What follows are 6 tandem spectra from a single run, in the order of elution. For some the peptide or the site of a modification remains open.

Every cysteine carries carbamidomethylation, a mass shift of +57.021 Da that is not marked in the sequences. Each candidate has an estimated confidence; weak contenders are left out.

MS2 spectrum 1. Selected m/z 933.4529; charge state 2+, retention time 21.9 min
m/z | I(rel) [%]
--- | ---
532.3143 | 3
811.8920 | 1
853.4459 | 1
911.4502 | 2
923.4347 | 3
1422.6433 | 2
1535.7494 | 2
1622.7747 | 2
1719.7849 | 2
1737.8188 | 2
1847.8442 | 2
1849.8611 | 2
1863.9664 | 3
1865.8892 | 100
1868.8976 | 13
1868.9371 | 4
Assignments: {"y5+": 532.31, "y8+": 911.45, "y13+": 1422.64, "y14+": 1535.75, "y15+": 1622.77, "y15++": 811.89, "b17+": 1719.78, "p+": 1865.89}
Top candidate: GSVSLATSDHYTN[+0.9840]AKGEK, probability 0.85
Molecular formula: C78H124N22O31; Calculated mass: 1864.8803 Da; Intensity explained: 79%; Protein match: Single-stranded DNA-binding protein (ssb, A0A3M7TI54); Position in protein: 29-46; Order not shown by the fragments: G1-V3, A6-H10, Y11-N13, A14-E17

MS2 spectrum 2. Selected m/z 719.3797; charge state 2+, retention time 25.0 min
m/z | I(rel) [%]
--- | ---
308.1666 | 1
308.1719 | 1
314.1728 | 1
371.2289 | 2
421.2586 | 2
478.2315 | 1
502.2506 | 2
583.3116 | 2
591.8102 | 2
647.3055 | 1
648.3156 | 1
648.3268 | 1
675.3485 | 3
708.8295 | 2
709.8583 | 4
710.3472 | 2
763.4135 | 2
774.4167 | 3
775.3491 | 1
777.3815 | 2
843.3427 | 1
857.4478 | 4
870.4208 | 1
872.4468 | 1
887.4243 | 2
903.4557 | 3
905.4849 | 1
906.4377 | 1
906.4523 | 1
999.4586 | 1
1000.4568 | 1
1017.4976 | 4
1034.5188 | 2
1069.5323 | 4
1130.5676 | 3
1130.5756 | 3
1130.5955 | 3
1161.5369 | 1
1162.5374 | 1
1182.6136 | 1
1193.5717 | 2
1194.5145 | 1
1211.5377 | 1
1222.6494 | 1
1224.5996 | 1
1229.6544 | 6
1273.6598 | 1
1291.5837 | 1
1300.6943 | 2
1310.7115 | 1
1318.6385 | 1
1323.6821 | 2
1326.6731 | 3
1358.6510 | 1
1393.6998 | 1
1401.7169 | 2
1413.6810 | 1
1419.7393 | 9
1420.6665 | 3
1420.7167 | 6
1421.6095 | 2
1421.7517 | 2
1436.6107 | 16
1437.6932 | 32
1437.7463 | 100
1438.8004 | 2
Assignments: {"y6+": 675.35, "y7+": 774.42, "y8+": 903.46, "y9+": 1017.50, "y10+": 1130.58, "y11+": 1229.65, "y12+": 1300.69, "b3+": 308.17, "b4+": 421.26, "b7+": 763.41, "b10+": 1034.52, "y9-NH3+": 1000.46, "b6-NH3+": 647.31, "p+": 1437.75}
Top candidate: HAVINQ[+0.9840]VGVDTQR, probability 0.90
Molecular formula: C60H100N20O21; Calculated mass: 1436.7372 Da; Intensity explained: 48%; Order not shown by the fragments: G8-D10, T11-R13

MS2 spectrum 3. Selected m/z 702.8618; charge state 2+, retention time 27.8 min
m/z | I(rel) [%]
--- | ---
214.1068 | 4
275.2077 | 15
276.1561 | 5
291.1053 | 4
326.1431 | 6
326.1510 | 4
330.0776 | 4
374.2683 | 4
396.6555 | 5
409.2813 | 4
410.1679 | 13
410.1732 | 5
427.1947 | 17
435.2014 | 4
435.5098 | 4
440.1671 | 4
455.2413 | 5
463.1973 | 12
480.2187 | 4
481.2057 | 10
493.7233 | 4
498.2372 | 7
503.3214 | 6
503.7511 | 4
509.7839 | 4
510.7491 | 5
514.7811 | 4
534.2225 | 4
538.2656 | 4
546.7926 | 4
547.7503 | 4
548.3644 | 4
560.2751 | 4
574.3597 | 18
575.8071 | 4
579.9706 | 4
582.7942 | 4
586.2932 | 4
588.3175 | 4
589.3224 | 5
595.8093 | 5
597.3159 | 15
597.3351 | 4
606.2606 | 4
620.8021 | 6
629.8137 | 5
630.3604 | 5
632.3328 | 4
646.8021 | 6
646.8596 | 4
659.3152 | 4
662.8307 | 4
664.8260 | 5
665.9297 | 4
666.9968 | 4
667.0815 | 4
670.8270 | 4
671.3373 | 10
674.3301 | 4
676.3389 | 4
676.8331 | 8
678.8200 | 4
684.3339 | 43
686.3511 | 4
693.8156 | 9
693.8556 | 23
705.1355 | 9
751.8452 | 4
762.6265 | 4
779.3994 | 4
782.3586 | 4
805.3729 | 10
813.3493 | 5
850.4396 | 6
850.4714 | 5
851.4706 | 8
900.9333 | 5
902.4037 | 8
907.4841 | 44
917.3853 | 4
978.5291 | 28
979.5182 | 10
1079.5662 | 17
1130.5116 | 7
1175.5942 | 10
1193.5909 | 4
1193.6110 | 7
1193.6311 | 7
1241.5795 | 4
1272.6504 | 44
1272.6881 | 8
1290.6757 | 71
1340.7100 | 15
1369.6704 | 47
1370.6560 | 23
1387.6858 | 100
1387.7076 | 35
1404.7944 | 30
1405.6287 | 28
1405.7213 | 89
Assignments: {"y2+": 275.21, "y4+": 503.32, "y5+": 574.36, "y7+": 850.47, "y8+": 907.48, "y9+": 978.53, "y10+": 1079.57, "y11+": 1193.61, "y11++": 597.32, "y12+": 1290.68, "b3+": 326.14, "b4+": 427.19, "b5+": 498.24, "b9+": 902.40, "b11+": 1130.51, "b12++": 629.81, "y11-H2O+": 1175.59, "y11-H2O++": 588.32, "y12-H2O+": 1272.65, "b4-NH3+": 410.17, "b5-H2O+": 480.22, "b5-NH3+": 481.21, "b8-H2O+": 813.35, "b12-NH3+": 1241.58, "b12-H2O++": 620.80, "p-H2O++": 693.86}
Top candidate: NPNTAGFEAEVKK, probability 0.99
Molecular formula: C61H97N17O21; Calculated mass: 1403.7045 Da; Intensity explained: 35%; Protein match: M penetrans family 1 protein (D1631_02170, A0A3M7TBQ2); Position in protein: 66-78; Order not shown by the fragments: F7-E8, E10-V11

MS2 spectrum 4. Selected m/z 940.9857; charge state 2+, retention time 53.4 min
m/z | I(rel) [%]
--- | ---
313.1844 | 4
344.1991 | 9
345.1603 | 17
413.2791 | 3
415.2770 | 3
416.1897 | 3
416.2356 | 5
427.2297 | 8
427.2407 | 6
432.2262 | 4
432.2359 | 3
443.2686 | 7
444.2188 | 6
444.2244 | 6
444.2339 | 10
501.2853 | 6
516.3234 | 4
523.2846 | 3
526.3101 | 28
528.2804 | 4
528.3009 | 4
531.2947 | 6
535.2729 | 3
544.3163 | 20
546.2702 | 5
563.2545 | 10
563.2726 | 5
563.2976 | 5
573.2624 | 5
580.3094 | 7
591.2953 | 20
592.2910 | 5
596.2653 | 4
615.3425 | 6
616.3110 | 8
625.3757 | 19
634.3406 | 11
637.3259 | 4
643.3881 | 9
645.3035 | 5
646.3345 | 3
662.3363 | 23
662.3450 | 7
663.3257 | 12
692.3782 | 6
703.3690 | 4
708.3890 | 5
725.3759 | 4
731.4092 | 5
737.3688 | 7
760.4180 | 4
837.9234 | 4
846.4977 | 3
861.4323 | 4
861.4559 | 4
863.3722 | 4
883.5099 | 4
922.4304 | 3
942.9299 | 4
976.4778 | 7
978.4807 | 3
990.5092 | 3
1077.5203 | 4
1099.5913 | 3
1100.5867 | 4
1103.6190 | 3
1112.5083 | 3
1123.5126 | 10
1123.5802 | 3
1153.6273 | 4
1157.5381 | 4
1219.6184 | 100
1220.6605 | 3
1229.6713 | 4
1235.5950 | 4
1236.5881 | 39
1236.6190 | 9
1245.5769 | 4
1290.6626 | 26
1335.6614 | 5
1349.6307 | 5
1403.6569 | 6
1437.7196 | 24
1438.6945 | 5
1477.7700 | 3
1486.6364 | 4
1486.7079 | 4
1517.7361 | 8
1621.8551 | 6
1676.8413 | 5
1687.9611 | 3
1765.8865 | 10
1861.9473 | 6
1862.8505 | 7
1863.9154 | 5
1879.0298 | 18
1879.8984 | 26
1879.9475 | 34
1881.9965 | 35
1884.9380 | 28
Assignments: {"y6+": 708.39, "y11+": 1219.62, "y12+": 1290.66, "y13+": 1437.72, "b3+": 345.16, "b4+": 444.22, "b5+": 591.30, "b6+": 662.34, "y5-NH3+": 528.30, "y12-NH3++": 637.33, "b6-NH3+": 645.30, "a5+": 563.30, "a6+": 634.34, "internal VNV": 313.18, "internal NVFA": 432.23}
Top candidate: MVNVFAPGQ[+0.9840]DIYSTIPK, probability 0.60

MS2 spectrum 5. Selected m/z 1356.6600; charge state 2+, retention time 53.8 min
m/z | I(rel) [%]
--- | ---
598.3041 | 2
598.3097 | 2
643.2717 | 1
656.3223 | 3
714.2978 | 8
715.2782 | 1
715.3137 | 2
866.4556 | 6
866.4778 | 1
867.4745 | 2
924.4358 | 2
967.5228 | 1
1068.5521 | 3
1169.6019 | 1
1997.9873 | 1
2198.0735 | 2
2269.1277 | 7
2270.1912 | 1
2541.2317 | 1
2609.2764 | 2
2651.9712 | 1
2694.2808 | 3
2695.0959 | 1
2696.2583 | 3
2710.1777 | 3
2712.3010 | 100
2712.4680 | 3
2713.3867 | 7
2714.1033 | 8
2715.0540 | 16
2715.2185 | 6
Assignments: {"y6+": 656.32, "y8+": 866.46, "y10+": 1068.55, "y11+": 1169.60, "y18+": 1997.99, "b7+": 643.27, "b8+": 714.30, "b10+": 924.44}
Top candidate: DGDGVAQAPINELDFTTTPIYSTGTK with an M+1 precursor, probability 0.60; DGDGVAQAPIN[+0.9840]ELDFTTTPIYSTGTK, probability 0.25
Deamidation and a 13C precursor both add about 1 Da.
Protein match: DUF6089 domain-containing protein (D1632_00630, A0A3M7LG67); Position in protein: 159-184

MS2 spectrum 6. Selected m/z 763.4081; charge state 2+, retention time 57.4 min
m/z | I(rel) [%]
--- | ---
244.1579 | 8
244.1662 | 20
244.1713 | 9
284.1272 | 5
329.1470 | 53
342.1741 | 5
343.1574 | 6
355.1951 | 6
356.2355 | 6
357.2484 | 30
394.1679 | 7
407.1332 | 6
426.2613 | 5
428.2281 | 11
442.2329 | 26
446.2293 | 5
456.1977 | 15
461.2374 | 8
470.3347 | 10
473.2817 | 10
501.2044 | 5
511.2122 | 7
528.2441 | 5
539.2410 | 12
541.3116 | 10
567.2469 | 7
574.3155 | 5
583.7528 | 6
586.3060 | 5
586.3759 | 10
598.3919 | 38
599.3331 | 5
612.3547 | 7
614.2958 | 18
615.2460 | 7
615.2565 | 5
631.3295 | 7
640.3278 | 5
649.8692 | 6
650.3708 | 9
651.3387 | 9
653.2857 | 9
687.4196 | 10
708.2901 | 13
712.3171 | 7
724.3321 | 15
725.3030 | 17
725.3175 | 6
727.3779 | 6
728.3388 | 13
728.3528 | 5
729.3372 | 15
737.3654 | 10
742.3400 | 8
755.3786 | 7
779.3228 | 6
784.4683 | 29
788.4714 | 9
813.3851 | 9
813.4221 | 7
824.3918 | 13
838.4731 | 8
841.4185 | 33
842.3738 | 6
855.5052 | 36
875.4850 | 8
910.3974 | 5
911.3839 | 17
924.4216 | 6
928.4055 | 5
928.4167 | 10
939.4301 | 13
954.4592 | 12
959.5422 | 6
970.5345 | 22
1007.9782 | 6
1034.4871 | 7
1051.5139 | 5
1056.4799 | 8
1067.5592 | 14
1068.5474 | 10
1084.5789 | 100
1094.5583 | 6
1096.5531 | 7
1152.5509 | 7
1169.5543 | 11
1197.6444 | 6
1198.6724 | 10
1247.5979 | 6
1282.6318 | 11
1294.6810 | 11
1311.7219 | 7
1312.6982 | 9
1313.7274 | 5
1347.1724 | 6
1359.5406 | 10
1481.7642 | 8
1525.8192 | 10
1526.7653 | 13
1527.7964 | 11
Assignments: {"y2+": 244.17, "y3+": 357.25, "y4+": 470.33, "y5+": 598.39, "y6+": 784.47, "y7+": 855.51, "y8+": 970.53, "y9+": 1084.58, "y10+": 1197.64, "y10++": 599.33, "y11+": 1311.72, "b3+": 329.15, "b4+": 442.23, "b7+": 742.34, "b8+": 928.42, "b9+": 1056.48, "b10+": 1169.55, "b11+": 1282.63, "y7-NH3+": 838.47, "y9-NH3+": 1067.56, "y11-NH3+": 1294.68, "b5-NH3+": 539.24, "b6-H2O+": 653.29, "b7-H2O+": 724.33, "b7-NH3+": 725.30, "b8-H2O+": 910.40, "b8-NH3+": 911.38, "b10-NH3+": 1152.55, "internal NLN": 342.17, "internal WQL": 428.23, "internal WQLI": 541.31}
Top candidate: DVNLNN[+0.9840]AWQLIPK, probability 0.98
Molecular formula: C69H108N18O21; Calculated mass: 1524.7936 Da; Intensity explained: 50%; Protein match: DUF1735 domain-containing protein (D1632_04395, A0A3M7LEB5); Position in protein: 70-82; Order not shown by the fragments: D1-V2, P12-K13

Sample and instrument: The sample material stems from Chryseobacterium nematophagum. Conditions of this sample: material: culture supernatant (secreted proteins); time: overnight culture; extract: TCA precipitation. Protein digestion was performed with trypsin. Instrument = timsTOF HT.